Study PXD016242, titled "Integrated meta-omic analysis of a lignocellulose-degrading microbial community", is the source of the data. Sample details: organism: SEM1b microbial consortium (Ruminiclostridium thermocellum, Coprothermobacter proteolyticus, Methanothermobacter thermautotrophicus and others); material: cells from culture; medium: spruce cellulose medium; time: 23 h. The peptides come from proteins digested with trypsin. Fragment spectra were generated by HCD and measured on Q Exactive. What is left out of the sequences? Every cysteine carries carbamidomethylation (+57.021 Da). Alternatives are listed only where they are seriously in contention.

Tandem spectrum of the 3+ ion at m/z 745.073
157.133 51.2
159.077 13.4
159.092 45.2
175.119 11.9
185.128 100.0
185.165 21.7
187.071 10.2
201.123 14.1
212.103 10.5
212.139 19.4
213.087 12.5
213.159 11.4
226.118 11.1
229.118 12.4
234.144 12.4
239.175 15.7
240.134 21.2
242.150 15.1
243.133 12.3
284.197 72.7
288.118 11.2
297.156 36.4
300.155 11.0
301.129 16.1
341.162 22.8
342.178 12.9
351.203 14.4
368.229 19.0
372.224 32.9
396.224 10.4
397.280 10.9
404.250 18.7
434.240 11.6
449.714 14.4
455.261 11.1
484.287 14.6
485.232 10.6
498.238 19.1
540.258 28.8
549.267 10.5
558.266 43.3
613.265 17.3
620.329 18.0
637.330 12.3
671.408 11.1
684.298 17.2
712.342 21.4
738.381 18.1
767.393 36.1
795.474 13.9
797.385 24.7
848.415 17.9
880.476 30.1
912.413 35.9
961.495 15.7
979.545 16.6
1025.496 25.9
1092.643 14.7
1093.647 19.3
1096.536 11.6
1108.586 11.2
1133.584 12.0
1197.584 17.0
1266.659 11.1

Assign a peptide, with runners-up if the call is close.
ALVIGGGVAGIQTALDLADM[Oxidation]GFK (99%)

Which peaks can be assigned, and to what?
  185.128 b2
  284.197 b3
  157.133 a2
  912.413 y8
  540.258 y10-NH3++
  1025.496 y9
  797.385 y7
  498.238 y4
  848.415 y8-CH4SO
  613.265 y5
  684.298 y6
  1197.584 y11
  961.495 y9-CH4SO
  242.150 internal AGI
  351.203 y3
  795.474 b10
  1133.584 y11-CH4SO
  434.240 y4-CH4SO
  1096.536 y10
  300.155 internal ALD
  397.280 b4
  549.267 y5-CH4SO

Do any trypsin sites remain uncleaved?
No, none.